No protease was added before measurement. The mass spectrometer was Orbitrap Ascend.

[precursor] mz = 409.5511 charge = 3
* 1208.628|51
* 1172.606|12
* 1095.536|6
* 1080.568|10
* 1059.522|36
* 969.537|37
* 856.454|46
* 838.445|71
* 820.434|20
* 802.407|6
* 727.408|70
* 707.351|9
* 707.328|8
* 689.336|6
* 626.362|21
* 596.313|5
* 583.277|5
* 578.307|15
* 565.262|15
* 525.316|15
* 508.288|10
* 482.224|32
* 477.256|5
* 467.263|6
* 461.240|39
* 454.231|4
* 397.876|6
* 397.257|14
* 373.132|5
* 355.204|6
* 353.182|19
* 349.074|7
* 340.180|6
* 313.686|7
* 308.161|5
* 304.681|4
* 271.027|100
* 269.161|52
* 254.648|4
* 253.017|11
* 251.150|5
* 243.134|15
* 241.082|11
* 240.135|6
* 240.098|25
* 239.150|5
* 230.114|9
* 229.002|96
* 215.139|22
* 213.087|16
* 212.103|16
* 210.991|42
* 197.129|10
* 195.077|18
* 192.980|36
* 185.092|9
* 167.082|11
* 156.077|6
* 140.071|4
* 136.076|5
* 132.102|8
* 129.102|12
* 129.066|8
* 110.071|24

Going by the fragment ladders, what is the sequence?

At charge 3+, a precursor m/z of 409.5511 gives a neutral mass of 1225.631 Da.

y ladder as read from the C-terminus, with water plus a proton (19.018) as the base:
y1 132.102: +113.084 = L/I
y2 269.161: +137.059 = H
y3 397.257: +128.096 = K
y4 525.316: +128.059 = Q
y5 626.362: +101.046 = T
y6 727.408: +101.046 = T
y7 856.454: +129.046 = E
y8 969.537: +113.083 = L/I
What is left from the last y ion to MH+: 257.10 = a mass that would fit A + W, or E + Q

What the steps support is (257.10 Da)LETTQKHL; they leave the rest open. Mass does not tell L from I, so L stands for either.

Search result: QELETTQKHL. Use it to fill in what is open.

The gap of 257.10 is QE, calculated 257.101.
The whole peptide comes to 1225.630 Da, against 1225.631 measured.

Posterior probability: 99%
Matched peaks:
132.102 → y1
269.161 → y2
397.257 → y3
525.316 → y4
626.362 → y5
313.686 → y5++
727.408 → y6
856.454 → y7
969.537 → y8
1095.536 → b9
251.150 → y2-H2O
508.288 → y4-NH3
254.648 → y4-NH3++
304.681 → y5-H2O++
355.204 → y6-H2O++
838.445 → y7-H2O
1080.568 → y9-H2O
240.098 → b2-H2O
241.082 → b2-NH3
353.182 → b3-H2O
482.224 → b4-H2O
583.277 → b5-H2O
230.114 → a2
215.139 → int(EL-CO)
243.134 → int(EL)
110.071 → imm H